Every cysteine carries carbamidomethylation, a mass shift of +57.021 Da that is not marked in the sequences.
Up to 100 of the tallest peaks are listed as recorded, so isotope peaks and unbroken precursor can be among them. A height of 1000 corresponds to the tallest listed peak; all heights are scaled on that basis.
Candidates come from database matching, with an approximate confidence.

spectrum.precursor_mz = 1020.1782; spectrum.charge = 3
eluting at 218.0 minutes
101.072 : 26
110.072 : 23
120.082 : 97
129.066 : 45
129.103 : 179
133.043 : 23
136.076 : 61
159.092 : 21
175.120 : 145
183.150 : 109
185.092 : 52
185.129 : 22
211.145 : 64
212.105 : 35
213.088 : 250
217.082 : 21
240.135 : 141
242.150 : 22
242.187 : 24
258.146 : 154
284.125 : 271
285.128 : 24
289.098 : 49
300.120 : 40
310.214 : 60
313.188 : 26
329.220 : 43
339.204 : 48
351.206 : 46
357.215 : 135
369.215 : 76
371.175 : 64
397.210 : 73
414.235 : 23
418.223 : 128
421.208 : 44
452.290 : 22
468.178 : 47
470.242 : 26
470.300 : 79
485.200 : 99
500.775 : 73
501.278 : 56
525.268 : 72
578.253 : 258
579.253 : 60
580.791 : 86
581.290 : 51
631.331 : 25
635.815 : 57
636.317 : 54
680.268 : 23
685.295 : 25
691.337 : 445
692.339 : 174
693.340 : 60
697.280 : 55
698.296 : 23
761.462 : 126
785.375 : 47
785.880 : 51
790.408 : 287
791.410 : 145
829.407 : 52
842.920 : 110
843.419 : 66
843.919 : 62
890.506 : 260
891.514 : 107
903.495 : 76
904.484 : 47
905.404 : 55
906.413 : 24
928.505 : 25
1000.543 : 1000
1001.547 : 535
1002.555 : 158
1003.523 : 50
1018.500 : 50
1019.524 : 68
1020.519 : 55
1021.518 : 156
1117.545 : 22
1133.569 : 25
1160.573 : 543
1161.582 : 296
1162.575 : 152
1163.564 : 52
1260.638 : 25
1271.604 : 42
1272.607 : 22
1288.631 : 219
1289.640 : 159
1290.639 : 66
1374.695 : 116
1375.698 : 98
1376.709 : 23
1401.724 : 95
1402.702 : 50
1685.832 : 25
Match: GSIVLKYEPDSANPDALQCPIVLCGWR (0.99)
Mods: only the fixed ones
Elemental formula: C135H212N36O41S2
Theoretical neutral mass: 3057.5052 Da
Precursor mass error: +2.5 ppm
Share of listed intensity explained: 84%
Bonds covered: 17 of 26
Protein match: RNA cytosine C(5)-methyltransferase NSUN2 (NSUN2, Q08J23)
Residues: 655-681
Protein's organism: Homo sapiens
Observed mass: 3057.513 Da
Peak labels: imm(Q) at 101.072, imm(C(cam)) at 133.043, imm(Y) at 136.076, imm(W) at 159.092, y1 at 175.120, internal-PI-CO at 183.150, internal-PD-CO at 185.092, internal-AL at 185.129, internal-PI at 211.145, internal-NP at 212.105, internal-PD at 213.088, b3-H2O at 240.135, internal-LQ at 242.150, internal-LK at 242.187, b3 at 258.146, internal-PDA at 284.125, internal-PDA 13C at 285.128, internal-QC at 289.098, internal-PDS at 300.120, internal-PIV at 310.214, internal-ALQ at 313.188, a4 at 329.220, b4-H2O at 339.204, b4 at 357.215, internal-CPI at 371.175, internal-PDAL at 397.210, y3 at 418.223, internal-KYE at 421.208, b5-H2O at 452.290, internal-CPIV at 470.242, b5 at 470.300, internal-PDSAN at 485.200, y8++ at 500.775, y8++ 13C at 501.278, internal-PDALQ at 525.268, y4 at 578.253, y4 13C at 579.253, y9++ at 580.791, y9++ 13C at 581.290, internal-PDALQC at 685.295, y5 at 691.337, y5 13C at 692.339, y5 13C2 at 693.340, b7 at 761.462, b15-NH3++ at 785.375, y13-NH3++ at 785.880, y6 at 790.408, y6 13C at 791.410, b16++ at 829.407, y14++ at 842.920, y14++ 13C at 843.419, y14++ 13C2 at 843.919, b8 at 890.506, b8 13C at 891.514, y7 at 903.495, y8 at 1000.543, y8 13C at 1001.547, y8 13C2 at 1002.555, y9 at 1160.573, y9 13C at 1161.582, b12 at 1260.638, y10-NH3 at 1271.604, y10-NH3 13C at 1272.607, y10 at 1288.631, y10 13C at 1289.640, y10 13C2 at 1290.639, b13 at 1374.695, b13 13C at 1375.698, b13 13C2 at 1376.709, y11 at 1401.724

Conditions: This sample is of Homo sapiens origin. Recorded for this sample: material: cell line; strain: OVCA433. enzyme=trypsin. Fragmentation used: HCD.